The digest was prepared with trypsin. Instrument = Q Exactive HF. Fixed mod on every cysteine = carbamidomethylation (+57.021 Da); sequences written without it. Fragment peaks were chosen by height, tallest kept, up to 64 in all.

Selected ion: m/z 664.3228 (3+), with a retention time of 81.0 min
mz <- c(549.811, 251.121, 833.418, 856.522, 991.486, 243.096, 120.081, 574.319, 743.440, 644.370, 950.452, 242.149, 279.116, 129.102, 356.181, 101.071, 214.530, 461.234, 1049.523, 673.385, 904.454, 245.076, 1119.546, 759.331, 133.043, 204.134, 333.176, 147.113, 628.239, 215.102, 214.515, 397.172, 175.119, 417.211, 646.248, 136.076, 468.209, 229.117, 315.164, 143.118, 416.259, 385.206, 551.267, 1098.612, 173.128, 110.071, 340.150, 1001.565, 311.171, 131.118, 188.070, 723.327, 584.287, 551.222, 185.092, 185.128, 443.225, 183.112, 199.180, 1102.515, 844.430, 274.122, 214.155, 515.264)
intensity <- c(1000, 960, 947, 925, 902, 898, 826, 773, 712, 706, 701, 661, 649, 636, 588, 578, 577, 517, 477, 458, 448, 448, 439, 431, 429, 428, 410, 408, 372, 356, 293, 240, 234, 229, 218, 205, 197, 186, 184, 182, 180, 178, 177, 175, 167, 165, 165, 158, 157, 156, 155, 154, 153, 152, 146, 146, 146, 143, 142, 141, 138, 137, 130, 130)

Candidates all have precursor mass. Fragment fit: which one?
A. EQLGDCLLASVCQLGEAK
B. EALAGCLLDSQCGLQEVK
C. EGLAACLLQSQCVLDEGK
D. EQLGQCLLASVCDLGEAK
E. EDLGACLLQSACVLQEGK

Selected: E, EDLGACLLQSACVLQEGK. Ion matches (b and y): 3 for A, 5 for B, 3 for C, 1 for D and 14 for E.

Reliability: near certain
Fragment ions: y1+ (147.11), y2+ (204.13), y3+ (333.18), y4+ (461.23), y5+ (574.32), y6+ (673.39), y7+ (833.42), y7++ (417.21), y8+ (904.45), y9+ (991.49), y10+ (1119.55), b2+ (245.08), b6+ (646.25), b7+ (759.33), y1-H2O+ (129.10), y3-H2O+ (315.16), y4-H2O+ (443.23), y10-NH3+ (1102.52), y10-H2O++ (551.27), b3-H2O+ (340.15), b4-H2O+ (397.17), b5-H2O+ (468.21), b6-H2O+ (628.24), internal LGA (242.15), internal CLLQ (515.26), immonium Q (101.07), immonium C(cam) (133.04)